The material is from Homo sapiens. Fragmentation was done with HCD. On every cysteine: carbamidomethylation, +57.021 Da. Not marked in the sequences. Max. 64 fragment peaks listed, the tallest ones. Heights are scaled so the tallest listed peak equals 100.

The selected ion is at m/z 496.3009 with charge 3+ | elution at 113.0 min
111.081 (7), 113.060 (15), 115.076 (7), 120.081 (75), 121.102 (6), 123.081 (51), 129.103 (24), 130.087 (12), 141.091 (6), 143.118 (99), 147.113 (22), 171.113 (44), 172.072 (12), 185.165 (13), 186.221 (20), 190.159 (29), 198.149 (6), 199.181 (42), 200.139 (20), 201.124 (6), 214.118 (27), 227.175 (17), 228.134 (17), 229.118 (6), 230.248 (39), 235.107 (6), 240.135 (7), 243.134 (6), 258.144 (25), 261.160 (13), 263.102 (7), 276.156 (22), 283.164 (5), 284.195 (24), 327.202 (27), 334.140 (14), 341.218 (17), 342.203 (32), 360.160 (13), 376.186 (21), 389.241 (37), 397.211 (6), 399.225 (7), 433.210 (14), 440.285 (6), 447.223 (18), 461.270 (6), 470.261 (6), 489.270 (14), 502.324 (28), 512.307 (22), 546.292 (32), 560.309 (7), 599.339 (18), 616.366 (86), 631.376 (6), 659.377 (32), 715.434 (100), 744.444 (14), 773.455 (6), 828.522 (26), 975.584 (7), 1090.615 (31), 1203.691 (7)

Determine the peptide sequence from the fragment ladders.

From precursor m/z 496.3009 and charge 3+, the neutral mass comes to 1485.881 Da.

y series, C-terminal residue first, counted from water plus a proton (19.018):
y1 147.113: +128.095 = K
y2 276.156: +129.043 = E
y3 389.241: +113.085 = L/I
y4 502.324: +113.083 = L/I
y5 616.366: +114.042 = N
y6 715.434: +99.068 = V
y7 828.522: +113.088 = L/I
y8 975.584: +147.062 = F
y9 1090.615: +115.031 = D
y10 1203.691: +113.076 = L/I
MH+ - last y ion: 283.20 = an unresolved gap

b series read N-terminus first; origin at a proton (1.007):
b2 171.113: +170.106 = a mass that would fit A + V, or G + L/I
b3 284.195: +113.082 = L/I
b5 512.307: +228.112 = a mass that would fit D + L/I, or E + V, or M + P
b6 659.377: +147.070 = F

So far the sequence reads [170.106]LLDFLVNLLEK, with masses in place of the unread parts. L = Leu or Ile.

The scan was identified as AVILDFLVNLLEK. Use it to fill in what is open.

170.106 Da is AV, whose residues add up to 170.106.
Calculated mass 1485.881 Da; observed 1485.881 Da.

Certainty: secure
Fragment annotation: 147.113 [y1 +K]; 276.156 [y2 +E]; 389.241 [y3 +L]; 502.324 [y4 +L]; 616.366 [y5 +N]; 715.434 [y6 +V]; 828.522 [y7 +L]; 975.584 [y8 +F]; 1090.615 [y9 +D]; 1203.691 [y10 +L]; 171.113 [b2 +AV]; 284.195 [b3 +I]; 512.307 [b5 +LD]; 659.377 [b6 +F]; 129.103 [y1-H2O]; 130.087 [y1-NH3]; 258.144 [y2-H2O]; 599.339 [y5-NH3]; 143.118 [a2]; 199.181 [int IL-CO]; 200.139 [int NL-CO]; 201.124 [int LD-CO]; 214.118 [int VN]; 227.175 [int IL]; 228.134 [int NL]; 229.118 [int LD]; 235.107 [int DF-CO]; 243.134 [int LE]; 261.160 [int FL]; 263.102 [int DF]; 327.202 [int LVN]; 341.218 [int NLL]; 342.203 [int ILD]; 376.186 [int LDF]; 440.285 [int LVNL]; 470.261 [int NLLE]; 489.270 [int ILDF]; 120.081 [imm(F)]